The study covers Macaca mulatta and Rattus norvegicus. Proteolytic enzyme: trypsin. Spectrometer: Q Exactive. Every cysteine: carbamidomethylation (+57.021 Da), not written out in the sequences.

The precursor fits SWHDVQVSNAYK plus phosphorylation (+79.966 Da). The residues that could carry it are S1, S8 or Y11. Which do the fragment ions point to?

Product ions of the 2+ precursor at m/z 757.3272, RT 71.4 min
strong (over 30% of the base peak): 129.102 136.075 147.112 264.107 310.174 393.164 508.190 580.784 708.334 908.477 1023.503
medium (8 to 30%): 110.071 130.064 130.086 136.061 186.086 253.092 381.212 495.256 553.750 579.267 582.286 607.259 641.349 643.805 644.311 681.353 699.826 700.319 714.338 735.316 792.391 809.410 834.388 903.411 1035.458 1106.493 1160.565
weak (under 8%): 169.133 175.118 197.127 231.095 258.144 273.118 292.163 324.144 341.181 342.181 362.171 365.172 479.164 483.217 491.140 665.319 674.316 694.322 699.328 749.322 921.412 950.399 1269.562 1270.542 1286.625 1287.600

Compatible with y10²⁺ at 580.784, y8 at 908.477 and y9 at 1023.503: S1. Not compatible: S8. Take y2 at 310.174, y10²⁺ at 580.784 and y9 at 1023.503: this evidence fits S1 and not Y11. It is on S1, making the peptide S[+79.9663]WHDVQVSNAYK.

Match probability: 0.99
Peak identities:
H immonium: 110.071
y1-H2O: 129.102
y1-NH3: 130.086
Y immonium: 136.075
y1: 147.112
internal NA: 186.086
internal HD: 253.092
internal SNA: 273.118
y2-H2O: 292.163
y2: 310.174
internal WH: 324.144
y6²⁺: 341.181
y3: 381.212
b3-H3PO4: 393.164
b3: 491.140
y4: 495.256
b4-H3PO4: 508.190
b10-H3PO4²⁺: 553.750
y10²⁺: 580.784
y5: 582.286
b5-H3PO4: 607.259
y11-NH3²⁺: 665.319
y6: 681.353
p-H3PO4²⁺: 708.334
b6-H3PO4: 735.316
y7-NH3: 792.391
y7: 809.410
b7-H3PO4: 834.388
y8: 908.477
b8-H3PO4: 921.412
y9: 1023.503
b9-H3PO4: 1035.458
b10-H3PO4: 1106.493
y10: 1160.565
b11-H3PO4: 1269.562